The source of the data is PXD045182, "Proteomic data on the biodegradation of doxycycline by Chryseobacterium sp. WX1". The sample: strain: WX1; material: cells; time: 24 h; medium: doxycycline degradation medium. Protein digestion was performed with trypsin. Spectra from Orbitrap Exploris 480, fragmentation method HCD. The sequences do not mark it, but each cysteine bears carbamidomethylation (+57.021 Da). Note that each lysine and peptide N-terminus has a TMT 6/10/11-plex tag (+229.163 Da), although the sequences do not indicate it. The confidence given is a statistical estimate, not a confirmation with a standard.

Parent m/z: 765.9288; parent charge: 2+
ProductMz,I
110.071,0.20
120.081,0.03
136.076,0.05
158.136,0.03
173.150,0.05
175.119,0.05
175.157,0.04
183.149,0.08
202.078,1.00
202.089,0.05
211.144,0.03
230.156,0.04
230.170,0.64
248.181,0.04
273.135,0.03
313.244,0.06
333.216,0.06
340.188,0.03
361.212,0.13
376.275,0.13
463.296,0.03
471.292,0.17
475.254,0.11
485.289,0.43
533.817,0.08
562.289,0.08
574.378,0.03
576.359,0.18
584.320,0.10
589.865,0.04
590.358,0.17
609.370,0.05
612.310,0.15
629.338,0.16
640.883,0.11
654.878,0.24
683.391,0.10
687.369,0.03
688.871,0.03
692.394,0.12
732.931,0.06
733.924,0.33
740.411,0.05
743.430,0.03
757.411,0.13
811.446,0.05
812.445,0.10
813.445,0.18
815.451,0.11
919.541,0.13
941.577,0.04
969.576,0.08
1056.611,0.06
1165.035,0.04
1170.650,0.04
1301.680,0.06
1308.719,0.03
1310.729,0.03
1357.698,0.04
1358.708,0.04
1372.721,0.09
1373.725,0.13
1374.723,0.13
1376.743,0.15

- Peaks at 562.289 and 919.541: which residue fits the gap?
  They sit 357.252 apart, and that matches lysine (K) with a TMT 6/10/11-plex tag (residue mass 357.258).

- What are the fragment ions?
  imm H: 110.071
imm F: 120.081
intact tag: 230.170
a1: 333.216
internal PIE: 340.188
b1: 361.212
b2: 475.254
b4++: 485.289
b5++: 533.817
y5: 562.289
a3: 584.320
b6++: 590.358
internal NHK: 609.370
b3: 612.310
b7++: 654.878
b8++: 683.391
precursor-NH3++: 757.411
y6: 919.541
a4: 941.577
b4: 969.576
y7: 1056.611
y8: 1170.650

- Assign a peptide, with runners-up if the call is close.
  MNHKPIEGF (confidence 0.99)

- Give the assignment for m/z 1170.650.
  m/z: 1170.650 | Ion: y8 | Description: the last 8 residues (NHKPIEGF), charge 1+

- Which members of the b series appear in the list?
  b1, b2, b3, b4, b5, b6, b7 and b8.

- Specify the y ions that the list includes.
  y5, y6, y7 and y8.